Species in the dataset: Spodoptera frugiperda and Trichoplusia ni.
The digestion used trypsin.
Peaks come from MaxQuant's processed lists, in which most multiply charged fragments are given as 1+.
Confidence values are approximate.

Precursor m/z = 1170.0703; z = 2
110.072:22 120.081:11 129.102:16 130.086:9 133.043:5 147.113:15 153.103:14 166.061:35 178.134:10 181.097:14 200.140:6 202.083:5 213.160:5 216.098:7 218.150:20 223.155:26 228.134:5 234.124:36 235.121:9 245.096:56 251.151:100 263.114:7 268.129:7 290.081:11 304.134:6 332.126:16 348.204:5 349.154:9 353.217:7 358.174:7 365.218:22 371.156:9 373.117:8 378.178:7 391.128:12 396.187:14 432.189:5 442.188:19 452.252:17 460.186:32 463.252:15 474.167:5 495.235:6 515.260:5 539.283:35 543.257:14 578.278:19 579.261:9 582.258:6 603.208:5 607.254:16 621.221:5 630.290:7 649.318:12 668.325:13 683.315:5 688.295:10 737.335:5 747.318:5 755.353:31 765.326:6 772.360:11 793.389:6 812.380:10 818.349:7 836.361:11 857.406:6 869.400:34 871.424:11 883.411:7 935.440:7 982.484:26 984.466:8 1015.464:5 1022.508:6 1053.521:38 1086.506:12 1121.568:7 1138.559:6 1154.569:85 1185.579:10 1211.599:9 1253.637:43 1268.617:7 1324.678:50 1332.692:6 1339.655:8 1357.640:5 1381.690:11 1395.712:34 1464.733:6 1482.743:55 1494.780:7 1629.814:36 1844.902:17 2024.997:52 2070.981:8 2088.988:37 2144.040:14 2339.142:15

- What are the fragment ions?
  147.11 [y1 +K], 218.15 [y2 +A], 365.22 [y3 +F], 452.25 [y4 +S], 539.28 [y5 +S], 668.33 [y6 +E], 755.35 [y7 +S], 869.40 [y8 +N], 982.48 [y9 +L], 1053.52 [y10 +A], 1154.57 [y11 +T], 1253.64 [y12 +V], 1324.68 [y13 +A], 1395.71 [y14 +A], 1482.74 [y15 +S], 1629.81 [y16 +F], 1844.90 [y18 +SQ], 2088.99 [y20 +PM(ox)], 251.15 [b2 +LH], 348.20 [b3 +P], 495.24 [b4 +M(ox)], 1015.46 [b9], 1086.51 [b10 +A], 1185.58 [b11 +V], 129.10 [y1-18], 130.09 [y1-17], 200.14 [y2-18], 1464.73 [y15-18], 2025.00 [y20-64], 2070.98 [y20-18], 1022.51 [b10-64], 1121.57 [b11-64], 1268.62 [b12-18], 1339.66 [b13-18], 935.44 [b18-18^2], 223.16 [a2], 2339.14 [parent], 202.08 [int NS], 216.10 [int SQ], 228.13 [int LN], 235.12 [int HP], 245.10 [int PM(ox)], 332.13 [int PM(ox)S], 460.19 [int PM(ox)SQ], 607.25 [int PM(ox)SQF], 110.07 [imm. H], 120.08 [imm. F]

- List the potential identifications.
  1) LHPM(ox)SQFSAAVTALNSESSFAK, 99%

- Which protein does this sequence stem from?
  Citrate synthase (LOC118262833, A0A2H1VNY9, Spodoptera frugiperda), residues 164 to 185.

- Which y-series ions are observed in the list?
  y1, y2, y3, y4, y5, y6, y7, y8, y9, y10, y11, y12, y13, y14, y15, y16, y18 and y20.